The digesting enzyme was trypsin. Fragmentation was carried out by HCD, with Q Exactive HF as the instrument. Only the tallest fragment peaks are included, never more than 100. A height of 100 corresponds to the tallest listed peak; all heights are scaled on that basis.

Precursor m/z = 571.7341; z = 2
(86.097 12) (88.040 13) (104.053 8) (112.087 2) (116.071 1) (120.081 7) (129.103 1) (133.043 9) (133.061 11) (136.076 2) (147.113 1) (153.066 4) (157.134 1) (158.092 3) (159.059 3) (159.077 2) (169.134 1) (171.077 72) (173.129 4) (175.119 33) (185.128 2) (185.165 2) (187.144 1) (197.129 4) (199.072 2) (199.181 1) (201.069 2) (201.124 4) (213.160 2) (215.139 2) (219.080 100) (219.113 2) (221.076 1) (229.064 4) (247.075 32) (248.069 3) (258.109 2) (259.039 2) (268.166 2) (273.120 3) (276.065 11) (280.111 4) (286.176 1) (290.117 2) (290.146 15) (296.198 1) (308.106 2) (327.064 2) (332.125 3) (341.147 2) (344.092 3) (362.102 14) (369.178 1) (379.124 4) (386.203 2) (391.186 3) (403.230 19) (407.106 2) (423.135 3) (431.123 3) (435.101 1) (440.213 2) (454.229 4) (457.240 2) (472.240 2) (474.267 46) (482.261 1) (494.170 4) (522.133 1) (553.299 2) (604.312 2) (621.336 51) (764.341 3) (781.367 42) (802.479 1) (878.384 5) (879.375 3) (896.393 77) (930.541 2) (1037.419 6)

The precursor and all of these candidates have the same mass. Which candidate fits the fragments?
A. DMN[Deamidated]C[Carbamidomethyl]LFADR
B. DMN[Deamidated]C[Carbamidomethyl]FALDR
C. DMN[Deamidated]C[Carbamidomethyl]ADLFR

Choice B, DMN[Deamidated]C[Carbamidomethyl]FALDR.

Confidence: 99%
Fragment ions: {"a2": 219.080, "y7": 896.393, "y5": 621.336, "y4": 474.267, "y6": 781.367, "y1": 175.119, "b2": 247.075, "y3": 403.230, "y2": 290.146, "b3": 362.102, "a1": 88.040, "imm(L/I)": 86.097, "N[Deamidated]C[Carbamidomethyl] internal": 276.065, "imm(C(cam))": 133.043, "imm(M)": 104.053, "imm(F)": 120.081, "y7-H2O": 878.384, "C[Carbamidomethyl]F-CO internal": 280.111, "N[Deamidated]C[Carbamidomethyl]FA internal": 494.170, "b2-H2O": 229.064, "y2-NH3": 273.120, "N[Deamidated]C[Carbamidomethyl]F internal": 423.135, "y6-NH3": 764.341, "y6^2": 391.186, "N[Deamidated]C[Carbamidomethyl]-CO internal": 248.069, "y7-NH3": 879.375, "y1-NH3": 158.092, "b3-H2O": 344.092, "y3-NH3": 386.203, "imm(R-NH3)": 112.087, "y4-NH3": 457.240, "AL internal": 185.128, "C[Carbamidomethyl]F internal": 308.106, "y5-NH3": 604.312, "MN[Deamidated]C[Carbamidomethyl] internal": 407.106, "FA internal": 219.113, "AL-CO internal": 157.134, "b4": 522.133}